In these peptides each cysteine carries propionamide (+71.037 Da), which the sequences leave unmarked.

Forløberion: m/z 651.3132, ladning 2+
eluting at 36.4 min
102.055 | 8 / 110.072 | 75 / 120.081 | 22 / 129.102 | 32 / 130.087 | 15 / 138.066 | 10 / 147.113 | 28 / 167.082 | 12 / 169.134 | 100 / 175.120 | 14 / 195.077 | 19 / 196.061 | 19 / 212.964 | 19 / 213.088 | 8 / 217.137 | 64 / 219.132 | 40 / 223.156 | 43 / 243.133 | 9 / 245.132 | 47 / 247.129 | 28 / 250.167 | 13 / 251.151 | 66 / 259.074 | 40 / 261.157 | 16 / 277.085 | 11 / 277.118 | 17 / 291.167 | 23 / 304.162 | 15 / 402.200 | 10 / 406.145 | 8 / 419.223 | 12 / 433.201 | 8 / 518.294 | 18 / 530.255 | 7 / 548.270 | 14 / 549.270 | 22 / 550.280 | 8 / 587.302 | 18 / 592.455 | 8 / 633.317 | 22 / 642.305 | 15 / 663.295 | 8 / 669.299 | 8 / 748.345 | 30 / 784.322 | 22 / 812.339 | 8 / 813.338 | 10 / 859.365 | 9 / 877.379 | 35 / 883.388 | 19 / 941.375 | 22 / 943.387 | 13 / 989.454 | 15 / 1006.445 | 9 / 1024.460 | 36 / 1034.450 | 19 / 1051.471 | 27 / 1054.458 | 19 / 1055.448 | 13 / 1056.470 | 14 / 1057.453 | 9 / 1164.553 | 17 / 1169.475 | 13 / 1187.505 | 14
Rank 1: HLW[+31.9898]EADVQGSK (high)
Mods: dioxidation on W3 | Molecular formula: C56H84N16O20 | Share of listed intensity explained: 36% | Backbone bonds with an ion: 7 of 10 | Source protein: Argininosuccinate lyase (ASL, Q3SZJ0) | Protein's organism: Bos taurus | Residues the ladder does not order: W3-A5, G9-S10
Peak assignments: 102.055 (imm(E)), 110.072 (imm(H)), 129.102 (y1-H2O), 130.087 (y1-NH3), 147.113 (y1), 223.156 (a2), 251.151 (b2), 291.167 (y3), 402.200 (y4-NH3), 419.223 (y4), 433.201 (b7-H2O++), 518.294 (y5), 633.317 (y6), 642.305 (parent-H2O++), 669.299 (b5), 784.322 (b6), 883.388 (b7), 1034.450 (y9-NH3), 1051.471 (y9), 1164.553 (y10)

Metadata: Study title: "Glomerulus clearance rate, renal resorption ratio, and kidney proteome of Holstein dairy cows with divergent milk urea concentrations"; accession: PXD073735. Species of origin: Bos taurus. Sample details: strain: German Holstein; material: kidney cortex and medulla; medium: total mixed ration, 15% crude protein. Cleaved with trypsin. Instrument | Q Exactive HF.